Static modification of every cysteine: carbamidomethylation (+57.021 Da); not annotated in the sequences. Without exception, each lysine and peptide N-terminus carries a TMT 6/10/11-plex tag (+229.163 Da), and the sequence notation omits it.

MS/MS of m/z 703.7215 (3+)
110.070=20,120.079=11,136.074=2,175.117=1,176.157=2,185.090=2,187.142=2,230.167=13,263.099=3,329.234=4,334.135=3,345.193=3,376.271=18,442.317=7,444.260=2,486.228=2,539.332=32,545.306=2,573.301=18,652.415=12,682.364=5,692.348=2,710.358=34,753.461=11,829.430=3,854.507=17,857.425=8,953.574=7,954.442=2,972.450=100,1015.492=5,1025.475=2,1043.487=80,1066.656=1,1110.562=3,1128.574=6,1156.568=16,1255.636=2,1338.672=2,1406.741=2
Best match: DVEHFDALVTTLYK
Certainty: 0.99
Precursor mass error: -6.3 ppm | Intensity explained: 94% | Bonds covered: 13 of 13 | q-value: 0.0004 | Precursor neutral mass: 2108.143 Da
What each peak is:
| m/z | ion |
|---|---|
| 376.271 | y1 |
| 539.332 | y2 |
| 652.415 | y3 |
| 753.461 | y4 |
| 854.507 | y5 |
| 953.574 | y6 |
| 1066.656 | y7 |
| 345.193 | b1 |
| 444.260 | b2 |
| 573.301 | b3 |
| 710.358 | b4 |
| 857.425 | b5 |
| 972.450 | b6 |
| 1043.487 | b7 |
| 1156.568 | b8 |
| 1255.636 | b9 |
| 692.348 | b4-H2O |
| 954.442 | b6-H2O |
| 1025.475 | b7-H2O |
| 1338.672 | b10-H2O |
| 545.306 | a3 |
| 682.364 | a4 |
| 829.430 | a5 |
| 1015.492 | a7 |
| 1128.574 | a8 |
| 263.099 | int FD |
| 334.135 | int FDA |
| 110.070 | H immonium |
| 120.079 | F immonium |
| 136.074 | Y immonium |
| 230.167 | cleaved tag |

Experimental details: Sample: Nematostella vectensis. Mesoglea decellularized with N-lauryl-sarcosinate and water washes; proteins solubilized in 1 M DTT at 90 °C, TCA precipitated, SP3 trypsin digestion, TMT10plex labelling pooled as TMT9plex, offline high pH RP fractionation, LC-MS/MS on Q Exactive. Sample conditions: material: decellularized mesoglea (extracellular matrix). Proteolysis was carried out with trypsin. The measurements were made on Q Exactive.